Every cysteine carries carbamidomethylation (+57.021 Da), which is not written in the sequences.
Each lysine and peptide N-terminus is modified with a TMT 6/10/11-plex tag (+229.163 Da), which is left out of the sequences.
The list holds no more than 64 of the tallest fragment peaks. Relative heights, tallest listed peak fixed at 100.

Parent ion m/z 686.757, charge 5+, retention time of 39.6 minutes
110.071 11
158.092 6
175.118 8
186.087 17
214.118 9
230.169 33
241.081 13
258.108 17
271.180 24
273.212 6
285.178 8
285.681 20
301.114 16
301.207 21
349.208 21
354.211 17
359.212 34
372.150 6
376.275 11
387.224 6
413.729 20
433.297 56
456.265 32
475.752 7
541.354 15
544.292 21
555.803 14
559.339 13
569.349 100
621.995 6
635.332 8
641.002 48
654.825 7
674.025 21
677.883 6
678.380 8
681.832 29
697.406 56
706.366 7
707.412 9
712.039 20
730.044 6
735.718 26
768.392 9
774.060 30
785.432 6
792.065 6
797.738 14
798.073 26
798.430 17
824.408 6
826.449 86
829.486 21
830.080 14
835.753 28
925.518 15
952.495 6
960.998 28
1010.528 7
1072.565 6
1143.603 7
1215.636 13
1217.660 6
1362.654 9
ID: EPIQEVNADANVGSGKPGEENEHHGK
Certainty: secure, 99%
Protein: Cytoskeleton-associated protein 2 (Ckap2, Q3V1H1)
Location: 517-542
Organism: Mus musculus
Neutral mass: 3428.749 Da
Residues whose order the peaks leave open: S14-K16, P17-E20, N21-E22
Labelled peaks:
  569.349 b3
  826.449 b5
  433.297 y2
  697.406 b4
  641.002 y14^3
  359.212 b1
  230.169 intact tag
  456.265 b2
  774.060 y18^3
  681.832 y10^2
  835.753 y20^3
  960.998 y14^2
  735.718 y17^3
  798.073 y19^3 M+1
  674.025 y15^3
  285.681 y3^2
  712.039 y16^3
  186.087 NA internal
  258.108 QE internal
  354.211 y4^2
  301.114 NAD internal
  541.354 a3
  925.518 b6
  797.738 y19^3
  559.339 GSGK internal
  376.275 y1
  110.071 immonium H
  1362.654 y10
  707.412 y4
  214.118 VN internal
  1010.528 y15^2
  475.752 y6^2
  621.995 y13^3
  158.092 NA-CO internal
  372.150 NADA internal

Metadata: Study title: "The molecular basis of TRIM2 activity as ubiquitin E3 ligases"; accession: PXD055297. Species in the dataset: Homo sapiens and Mus musculus. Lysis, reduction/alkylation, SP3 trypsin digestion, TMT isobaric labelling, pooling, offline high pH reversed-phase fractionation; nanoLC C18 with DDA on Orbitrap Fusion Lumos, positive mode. The protein sample was treated with trypsin for digestion. Note that fragmentation was by HCD.